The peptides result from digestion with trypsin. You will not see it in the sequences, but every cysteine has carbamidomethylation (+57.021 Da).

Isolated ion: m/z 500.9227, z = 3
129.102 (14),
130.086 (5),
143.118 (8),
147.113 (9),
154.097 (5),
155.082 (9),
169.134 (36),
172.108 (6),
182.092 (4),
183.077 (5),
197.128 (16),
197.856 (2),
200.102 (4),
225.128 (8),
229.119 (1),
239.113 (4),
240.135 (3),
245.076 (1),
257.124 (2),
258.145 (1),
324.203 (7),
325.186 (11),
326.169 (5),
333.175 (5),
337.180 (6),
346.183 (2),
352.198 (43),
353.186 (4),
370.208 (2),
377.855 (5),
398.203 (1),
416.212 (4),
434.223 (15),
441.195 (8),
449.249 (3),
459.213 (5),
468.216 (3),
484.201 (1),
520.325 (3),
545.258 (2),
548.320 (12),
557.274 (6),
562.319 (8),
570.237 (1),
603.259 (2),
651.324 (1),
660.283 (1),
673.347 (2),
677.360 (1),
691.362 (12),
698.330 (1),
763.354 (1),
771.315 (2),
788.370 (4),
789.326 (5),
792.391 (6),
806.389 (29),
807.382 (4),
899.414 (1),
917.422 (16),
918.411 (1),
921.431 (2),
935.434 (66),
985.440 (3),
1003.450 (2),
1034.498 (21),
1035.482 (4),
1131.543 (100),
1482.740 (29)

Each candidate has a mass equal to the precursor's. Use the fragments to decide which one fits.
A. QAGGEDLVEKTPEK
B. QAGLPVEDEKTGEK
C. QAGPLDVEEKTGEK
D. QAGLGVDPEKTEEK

Answer: B, QAGLPVEDEKTGEK. Count the b and y ions that match: 5 for A, 15 for B, 10 for C and 6 for D.

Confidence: 99%
Peaks accounted for:
| m/z | ion |
|---|---|
| 1131.54 | y10 |
| 935.43 | y8 |
| 352.20 | b4-18 |
| 169.13 | internal PV-28 |
| 806.39 | y7 |
| 1034.50 | y9 |
| 197.13 | internal PV |
| 917.42 | y8-18 |
| 434.22 | y4 |
| 129.10 | y1-18 |
| 691.36 | y6 |
| 548.32 | b6-18 |
| 147.11 | y1 |
| 562.32 | y5 |
| 441.20 | internal PVED |
| 337.18 | y6-18^2 |
| 172.11 | a2 |
| 557.27 | y10-18^2 |
| 792.39 | b8-18 |
| 459.21 | y8-18^2 |
| 130.09 | y1-17 |
| 326.17 | internal PVE |
| 333.18 | y3 |
| 183.08 | b2-17 |
| 239.11 | b3-18 |
| 182.09 | b2-18 |
| 200.10 | b2 |
| 353.19 | b4-17 |
| 416.21 | y4-18 |
| 788.37 | y7-18 |
| 449.25 | b5-18 |
| 468.22 | y8^2 |
| 257.12 | b3 |
| 921.43 | b9-18 |
| 673.35 | y6-18 |
| 370.21 | b4 |
| 346.18 | y6^2 |
| 677.36 | b7-18 |
| 245.08 | internal ED |
| 918.41 | y8-17 |
| 651.32 | y12^2 |
| 570.24 | internal PVEDE |
| 258.15 | y2-18 |
| 229.12 | internal VE |
| 698.33 | internal PVEDEK |